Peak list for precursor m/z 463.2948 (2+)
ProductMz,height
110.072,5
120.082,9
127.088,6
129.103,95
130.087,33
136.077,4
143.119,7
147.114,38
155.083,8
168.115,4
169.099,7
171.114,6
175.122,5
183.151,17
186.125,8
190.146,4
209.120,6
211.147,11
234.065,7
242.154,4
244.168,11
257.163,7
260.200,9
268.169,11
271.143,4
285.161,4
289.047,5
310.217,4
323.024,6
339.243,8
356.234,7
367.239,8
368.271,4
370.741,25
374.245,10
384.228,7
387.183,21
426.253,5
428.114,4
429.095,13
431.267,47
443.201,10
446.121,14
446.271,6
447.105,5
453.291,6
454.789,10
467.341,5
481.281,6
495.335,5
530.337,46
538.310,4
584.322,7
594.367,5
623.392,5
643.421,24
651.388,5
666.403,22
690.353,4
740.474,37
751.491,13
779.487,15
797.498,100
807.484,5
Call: KGPLVGGGIK (very high, 99%)
Mods: none
Molecular formula: C42H76N12O11
Error: -0.7 ppm
Cleavages seen: 8 of 9
Order taken from the database: none
Peak assignments:
| m/z | ion |
|---|---|
| 127.088 | int. GP-CO |
| 129.103 | y1-H2O |
| 130.087 | y1-NH3 |
| 143.119 | int. GI-CO |
| 147.114 | y1 |
| 155.083 | int. GP |
| 168.115 | b2-H2O |
| 169.099 | b2-NH3 |
| 171.114 | int. GI |
| 183.151 | int. PL-CO |
| 186.125 | b2 |
| 211.147 | int. PL |
| 260.200 | y2 |
| 268.169 | b6-NH3^2+ |
| 271.143 | int. VGGG |
| 285.161 | int. GGGI |
| 310.217 | int. PLV |
| 356.234 | y4-H2O |
| 367.239 | int. GPLV |
| 370.741 | y8^2+ |
| 374.245 | y4 |
| 431.267 | y5 |
| 454.789 | p-NH3^2+ |
| 467.341 | a5 |
| 481.281 | int. PLVGGG |
| 495.335 | b5 |
| 530.337 | y6 |
| 643.421 | y7 |
| 666.403 | b8 |
| 740.474 | y8 |
| 751.491 | a9 |
| 779.487 | b9 |
| 797.498 | y9 |

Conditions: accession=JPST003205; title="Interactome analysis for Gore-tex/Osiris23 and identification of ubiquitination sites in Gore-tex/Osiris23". The analysed material came from Drosophila melanogaster. The protein sample was treated with trypsin for digestion.